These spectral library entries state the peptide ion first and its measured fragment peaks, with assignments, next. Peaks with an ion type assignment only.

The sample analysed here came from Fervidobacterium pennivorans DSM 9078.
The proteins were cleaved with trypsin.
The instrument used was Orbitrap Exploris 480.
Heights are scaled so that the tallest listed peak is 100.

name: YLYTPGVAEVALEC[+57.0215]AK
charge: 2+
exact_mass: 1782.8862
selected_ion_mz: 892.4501
mass_to_charge: [129.102, 136.076, 147.113, 155.082, 201.123, 237.123, 249.160, 254.149, 265.118, 277.155, 378.181, 440.220, 507.223, 541.267, 620.307, 622.320, 691.341, 790.419, 919.458, 990.491, 1146.578, 1243.634, 1344.674, 1507.742]
int: [36, 91, 14, 11, 8, 20, 64, 14, 28, 70, 12, 16, 9, 11, 12, 26, 20, 14, 13, 29, 16, 100, 12, 9]
ann: ["y1-H2O+", "immonium Y", "y1+", "int(PG)", "y2-NH3+", "int(YT-CO)", "a2+", "int(PGV)", "int(YT)", "b2+", "y3+", "b3+", "y4+", "b4+", "y5+", "y12++", "y6+", "y7+", "y8+", "y9+", "y11+", "y12+", "y13+", "y14+"]
Estimated confidence: 0.99

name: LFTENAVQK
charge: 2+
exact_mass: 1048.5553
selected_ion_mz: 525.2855
mass_to_charge: [120.081, 129.102, 130.087, 147.113, 233.165, 249.124, 257.160, 258.144, 261.159, 275.171, 285.156, 345.142, 374.241, 416.177, 445.277, 459.736, 688.363, 789.411, 936.487]
int: [100, 53, 9, 19, 76, 7, 12, 16, 20, 17, 8, 6, 9, 13, 9, 11, 13, 64, 18]
ann: ["immonium F", "y1-H2O+", "y1-NH3+", "y1+", "a2+", "int(FT)", "y2-H2O+", "y2-NH3+", "b2+", "y2+", "int(NAV)", "int(TEN)", "y3+", "int(TENA)", "y4+", "y8-H2O++", "y6+", "y7+", "y8+"]
Estimated confidence: 0.99

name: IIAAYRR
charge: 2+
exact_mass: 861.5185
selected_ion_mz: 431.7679
mass_to_charge: [175.120, 199.181, 227.177, 318.683, 375.225, 462.246, 565.323, 619.332, 636.359, 732.421, 749.448]
int: [68, 100, 26, 21, 40, 13, 14, 61, 64, 22, 20]
ann: ["y1+", "a2+", "b2+", "y5++", "y6++", "int(AAYR)", "y4+", "y5-NH3+", "y5+", "y6-NH3+", "y6+"]
Estimated confidence: 0.98